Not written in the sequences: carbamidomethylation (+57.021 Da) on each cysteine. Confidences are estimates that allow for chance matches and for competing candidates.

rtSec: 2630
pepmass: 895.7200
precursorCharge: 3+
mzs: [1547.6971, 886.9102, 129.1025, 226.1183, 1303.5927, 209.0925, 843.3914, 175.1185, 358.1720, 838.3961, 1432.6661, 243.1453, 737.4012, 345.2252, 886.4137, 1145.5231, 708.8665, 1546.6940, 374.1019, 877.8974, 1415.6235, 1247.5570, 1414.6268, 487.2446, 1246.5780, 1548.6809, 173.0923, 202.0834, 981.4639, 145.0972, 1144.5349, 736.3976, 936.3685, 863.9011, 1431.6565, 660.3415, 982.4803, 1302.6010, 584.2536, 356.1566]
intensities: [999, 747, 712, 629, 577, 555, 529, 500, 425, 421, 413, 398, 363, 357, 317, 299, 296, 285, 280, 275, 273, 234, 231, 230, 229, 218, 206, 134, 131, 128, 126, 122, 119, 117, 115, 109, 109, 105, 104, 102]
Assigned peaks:
* 175.1185 = y1 +R
* 584.2536 = y4 +YMD
* 936.3685 = y16^2+
* 173.0923 = b2 +TA
* 487.2446 = b5 +SNI
* 356.1566 = b4-H2O
* 145.0972 = a2
Best hit: TASNIIDVSAADSQGM[+15.9949]EQ[+0.9840]HEYMDR
Confidence: less likely
Could also be: TASNIIDVSAADSQ[+0.9840]GM[+15.9949]EQHEYMDR, less likely; TASNIIDVSAADSQGM[+15.9949]EQHEYMDR with an M+1 precursor, less likely
Precursor neutral mass: 2684.138 Da

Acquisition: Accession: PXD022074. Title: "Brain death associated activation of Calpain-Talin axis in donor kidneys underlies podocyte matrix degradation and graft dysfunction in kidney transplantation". Sample source (organism): Homo sapiens. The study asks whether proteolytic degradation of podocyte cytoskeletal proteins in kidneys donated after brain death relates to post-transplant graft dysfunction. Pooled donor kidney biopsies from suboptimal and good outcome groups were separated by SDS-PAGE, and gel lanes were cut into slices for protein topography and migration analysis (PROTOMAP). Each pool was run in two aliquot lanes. Enzyme: trypsin. Instrument for these spectra: Q Exactive HF.